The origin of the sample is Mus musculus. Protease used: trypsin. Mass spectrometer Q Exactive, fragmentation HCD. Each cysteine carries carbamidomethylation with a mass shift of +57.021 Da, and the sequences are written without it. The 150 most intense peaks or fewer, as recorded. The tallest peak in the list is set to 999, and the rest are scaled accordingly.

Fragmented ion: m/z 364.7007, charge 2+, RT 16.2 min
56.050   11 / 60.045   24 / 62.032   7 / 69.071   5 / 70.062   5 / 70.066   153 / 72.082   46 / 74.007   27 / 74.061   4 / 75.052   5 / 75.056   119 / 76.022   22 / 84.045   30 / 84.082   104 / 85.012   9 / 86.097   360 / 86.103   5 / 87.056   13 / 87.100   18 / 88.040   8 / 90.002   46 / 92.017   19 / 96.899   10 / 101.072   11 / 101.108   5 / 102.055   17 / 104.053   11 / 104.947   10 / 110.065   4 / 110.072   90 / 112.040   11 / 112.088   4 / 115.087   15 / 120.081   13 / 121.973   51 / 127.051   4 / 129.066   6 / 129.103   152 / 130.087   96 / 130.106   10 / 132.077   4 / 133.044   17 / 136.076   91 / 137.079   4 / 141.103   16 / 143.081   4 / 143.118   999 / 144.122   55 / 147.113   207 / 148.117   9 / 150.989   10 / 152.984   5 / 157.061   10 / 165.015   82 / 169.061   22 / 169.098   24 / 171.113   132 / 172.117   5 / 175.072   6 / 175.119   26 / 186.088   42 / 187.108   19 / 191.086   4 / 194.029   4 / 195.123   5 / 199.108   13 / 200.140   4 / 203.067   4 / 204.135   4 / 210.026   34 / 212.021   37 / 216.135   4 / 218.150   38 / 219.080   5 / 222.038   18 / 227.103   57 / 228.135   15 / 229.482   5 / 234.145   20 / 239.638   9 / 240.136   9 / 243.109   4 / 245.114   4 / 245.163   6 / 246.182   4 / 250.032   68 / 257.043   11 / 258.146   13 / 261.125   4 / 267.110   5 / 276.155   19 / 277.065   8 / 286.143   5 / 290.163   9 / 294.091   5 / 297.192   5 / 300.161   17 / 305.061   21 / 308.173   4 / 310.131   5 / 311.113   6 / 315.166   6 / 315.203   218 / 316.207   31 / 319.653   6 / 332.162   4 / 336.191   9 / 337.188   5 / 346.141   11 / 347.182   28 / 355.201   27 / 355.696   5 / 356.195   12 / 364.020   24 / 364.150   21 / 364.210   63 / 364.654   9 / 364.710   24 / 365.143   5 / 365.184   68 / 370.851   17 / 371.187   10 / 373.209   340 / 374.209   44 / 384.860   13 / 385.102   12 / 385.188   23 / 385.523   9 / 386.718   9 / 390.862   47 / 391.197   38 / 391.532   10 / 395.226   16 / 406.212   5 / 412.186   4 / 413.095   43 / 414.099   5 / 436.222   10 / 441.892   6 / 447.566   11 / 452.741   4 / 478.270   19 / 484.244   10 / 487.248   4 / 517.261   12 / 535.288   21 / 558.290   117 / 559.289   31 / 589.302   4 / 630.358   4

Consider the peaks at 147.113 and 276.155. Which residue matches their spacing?
Measured gap 129.042 versus residue mass 129.043: a match to glutamate (E).

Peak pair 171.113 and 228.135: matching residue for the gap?
The peaks are 57.022 apart, matching glycine (G) with residue mass 57.021.

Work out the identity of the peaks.
70.066 Imm-P; 84.045 Imm-E-H2O; 84.082 Imm-K-NH3; 86.097 Imm-L/I; 87.100 Imm-L/I M+1; 101.072 Imm-Q; 101.108 Imm-K; 102.055 Imm-E; 129.103 y(1)-H2O; 130.087 y(1)-NH3; 130.106 y(1)-H2O M+1; 143.118 a(2); 144.122 a(2) M+1; 147.113 y(1); 148.117 y(1) M+1; 171.113 b(2); 172.117 b(2) M+1; 186.088 GQ internal; 199.108 PE-CO internal; 200.140 a(3); 227.103 PE internal; 228.135 b(3); 258.146 y(2)-H2O; 276.155 y(2); 336.191 y(6)²⁺; 355.201 y(3)-H2O; 355.696 precursor-H2O²⁺; 356.195 b(4); 373.209 y(3); 374.209 y(3) M+1; 412.186 GQPE internal; 436.222 b(5)-NH3; 484.244 y(4)-NH3; 558.290 y(5); 559.289 y(5) M+1

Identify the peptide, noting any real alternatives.
#1 GIGQPEK (highly likely, 95%)

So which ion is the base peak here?
That's a(2) at m/z 143.118, in other words the first 2 residues (GI), charge 1+, minus CO.

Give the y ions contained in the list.
y1, y2, y3, y5 and y6.

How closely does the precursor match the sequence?
The theoretical value, m/z 364.7005, yields a relative error of +0.5 ppm.

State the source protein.
SPRY domain-containing protein 4 (Spryd4, Q91WK1), residues 144 to 150.